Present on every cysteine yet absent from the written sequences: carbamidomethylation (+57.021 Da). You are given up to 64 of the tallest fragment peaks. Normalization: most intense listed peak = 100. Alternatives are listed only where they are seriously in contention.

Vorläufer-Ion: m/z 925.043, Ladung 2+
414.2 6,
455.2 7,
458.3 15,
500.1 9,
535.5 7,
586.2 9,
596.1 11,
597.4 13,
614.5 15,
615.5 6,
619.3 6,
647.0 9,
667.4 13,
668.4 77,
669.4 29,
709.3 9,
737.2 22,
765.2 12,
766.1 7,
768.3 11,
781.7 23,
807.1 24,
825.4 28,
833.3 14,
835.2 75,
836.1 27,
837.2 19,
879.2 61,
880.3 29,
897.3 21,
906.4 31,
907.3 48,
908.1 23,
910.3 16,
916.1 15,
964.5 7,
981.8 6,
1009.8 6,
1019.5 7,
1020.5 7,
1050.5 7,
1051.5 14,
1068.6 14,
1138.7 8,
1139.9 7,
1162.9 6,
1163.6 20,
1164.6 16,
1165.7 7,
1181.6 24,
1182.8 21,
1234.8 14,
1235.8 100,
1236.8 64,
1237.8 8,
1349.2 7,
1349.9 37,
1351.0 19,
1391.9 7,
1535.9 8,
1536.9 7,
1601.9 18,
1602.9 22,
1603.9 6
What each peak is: y4 = 458.3 | a5 = 586.2 | b5-NH3 = 597.4 | b5 = 614.5 | b5 13C = 615.5 | y6 = 668.4 | y6 13C = 669.4 | y7 = 781.7 | precursor-H2O^2+ = 916.1 | y9 = 1009.8 | b9-H2O = 1050.5 | b9-NH3 = 1051.5 | b9 = 1068.6 | y10 = 1138.7 | b10-H2O = 1163.6 | b10 = 1181.6 | y11 = 1235.8 | y11 13C = 1236.8 | y12 = 1349.9 | y12 13C = 1351.0 | b12 = 1391.9 | y13 = 1535.9 | y13 13C = 1536.9 | b14 = 1601.9 | b14 13C = 1602.9
Peptide: TVLWNPEDLIPLPIPK(+4.03) [99%]
Modifications: a SILAC label on K16 | Molecular formula: C89H137[2H]4N19O23 | Explained intensity: 46% | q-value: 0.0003 | Protein's organism: Homo sapiens | Neutral mass: 1848.071 Da | Stretches of unproven order: T1-L3, D8-L9, P11-L12, P13-I14, P15-K16

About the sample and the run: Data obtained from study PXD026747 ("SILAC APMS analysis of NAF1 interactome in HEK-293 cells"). Material from Homo sapiens was analysed. The sample: strain: Flp-In T-REx 293; material: cells; time: 3 h induction. Peptides were produced with trypsin as the protease. Instrument | LTQ Orbitrap Elite. Expect fragment mass errors of up to 0.5 m/z.